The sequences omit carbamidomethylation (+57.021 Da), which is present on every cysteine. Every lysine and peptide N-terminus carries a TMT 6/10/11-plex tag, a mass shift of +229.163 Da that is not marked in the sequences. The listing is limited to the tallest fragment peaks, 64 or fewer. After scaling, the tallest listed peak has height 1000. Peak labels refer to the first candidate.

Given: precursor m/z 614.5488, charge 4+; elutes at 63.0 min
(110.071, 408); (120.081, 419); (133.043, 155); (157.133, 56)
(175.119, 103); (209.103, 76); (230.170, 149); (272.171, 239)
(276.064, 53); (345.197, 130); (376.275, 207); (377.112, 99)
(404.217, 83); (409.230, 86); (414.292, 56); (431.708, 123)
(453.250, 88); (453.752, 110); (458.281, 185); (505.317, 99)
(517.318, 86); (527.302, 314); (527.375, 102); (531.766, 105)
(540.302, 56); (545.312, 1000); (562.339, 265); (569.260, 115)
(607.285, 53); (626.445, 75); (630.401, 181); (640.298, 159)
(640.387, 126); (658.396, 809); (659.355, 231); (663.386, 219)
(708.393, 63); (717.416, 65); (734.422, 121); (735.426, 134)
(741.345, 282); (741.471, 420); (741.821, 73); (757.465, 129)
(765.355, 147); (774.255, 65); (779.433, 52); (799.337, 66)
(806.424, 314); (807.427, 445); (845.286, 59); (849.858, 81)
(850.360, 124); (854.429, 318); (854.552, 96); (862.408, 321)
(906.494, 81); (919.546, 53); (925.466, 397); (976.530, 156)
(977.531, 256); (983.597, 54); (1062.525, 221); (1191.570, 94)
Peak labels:
110.071 → imm H
133.043 → imm C(cam)
175.119 → y1
209.103 → internal HA
230.170 → tag ion
272.171 → y2
276.064 → internal DC
345.197 → b1
377.112 → internal TDC
409.230 → y3
458.281 → b2
517.318 → a3
527.302 → b3-18
531.766 → y9^2
545.312 → b3
569.260 → y4
630.401 → a4
640.298 → y5
640.387 → b4-18
658.396 → b4
741.345 → y6
741.821 → y12^2
757.465 → b5
799.337 → y13^2
849.858 → y14^2
850.360 → y14^2 iso1
854.429 → y7
925.466 → y8
1062.525 → y9
1191.570 → y10
Candidate: DLSLVTDCMEHALTACHPR [0.99]
PTMs: only the fixed ones
Monoisotopic mass: 2454.1657 Da
Precursor error: +0.2 ppm
Explained intensity: 55%
Backbone bonds with an ion: 17 of 18
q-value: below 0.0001
Residues the ladder does not order: C8-M9

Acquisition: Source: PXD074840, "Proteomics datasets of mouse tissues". Organism of origin: Mus musculus. Sample conditions: strain: C57BL/6N; sex: male and female mixed in TMT set. The proteins were cleaved with trypsin. Instrument: Orbitrap Exploris 240 (fragmentation by HCD).